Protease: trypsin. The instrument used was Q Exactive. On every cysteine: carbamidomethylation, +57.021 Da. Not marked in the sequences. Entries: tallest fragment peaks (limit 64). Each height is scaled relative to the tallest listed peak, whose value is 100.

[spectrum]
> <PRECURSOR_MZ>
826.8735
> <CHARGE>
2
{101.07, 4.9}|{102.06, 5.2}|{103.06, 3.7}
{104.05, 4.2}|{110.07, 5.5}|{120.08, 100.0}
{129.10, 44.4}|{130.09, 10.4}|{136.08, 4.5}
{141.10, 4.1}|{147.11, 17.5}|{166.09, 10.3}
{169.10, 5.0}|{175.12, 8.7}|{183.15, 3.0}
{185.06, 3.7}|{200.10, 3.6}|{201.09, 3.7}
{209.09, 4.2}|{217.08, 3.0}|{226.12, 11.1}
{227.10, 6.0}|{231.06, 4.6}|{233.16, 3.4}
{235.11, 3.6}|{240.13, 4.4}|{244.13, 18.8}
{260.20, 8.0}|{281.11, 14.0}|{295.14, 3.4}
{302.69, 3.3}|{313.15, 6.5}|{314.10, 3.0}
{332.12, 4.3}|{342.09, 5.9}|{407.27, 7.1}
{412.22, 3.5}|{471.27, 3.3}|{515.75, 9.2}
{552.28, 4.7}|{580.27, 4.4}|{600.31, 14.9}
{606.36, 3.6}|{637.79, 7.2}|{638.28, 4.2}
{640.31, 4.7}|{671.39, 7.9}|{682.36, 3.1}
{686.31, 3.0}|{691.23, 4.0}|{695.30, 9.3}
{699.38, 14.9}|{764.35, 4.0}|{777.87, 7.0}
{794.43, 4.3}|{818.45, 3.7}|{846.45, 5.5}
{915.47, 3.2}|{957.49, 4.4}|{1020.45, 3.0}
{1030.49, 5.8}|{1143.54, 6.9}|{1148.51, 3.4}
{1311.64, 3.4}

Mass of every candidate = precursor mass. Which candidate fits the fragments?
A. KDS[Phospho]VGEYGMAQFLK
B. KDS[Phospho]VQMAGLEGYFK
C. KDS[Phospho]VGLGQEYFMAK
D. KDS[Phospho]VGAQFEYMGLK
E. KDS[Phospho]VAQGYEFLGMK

Final answer: A, KDS[Phospho]VGEYGMAQFLK.

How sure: firm
Assignments: 101.07 -> Imm-Q | 102.06 -> Imm-E | 104.05 -> Imm-M | 120.08 -> Imm-F | 129.10 -> y1-H2O+ | 130.09 -> y1-NH3+ | 136.08 -> Imm-Y | 147.11 -> y1+ | 200.10 -> int. AQ | 226.12 -> b2-H2O+ | 227.10 -> b2-NH3+ | 244.13 -> b2+ | 260.20 -> y2+ | 313.15 -> b3-H3PO4+ | 407.27 -> y3+ | 412.22 -> b4-H3PO4+ | 606.36 -> y5+ | 957.49 -> y8+ | 1020.45 -> b10-H3PO4+ | 1143.54 -> y10+ | 1148.51 -> b11-H3PO4+ | 1311.64 -> y12-H3PO4+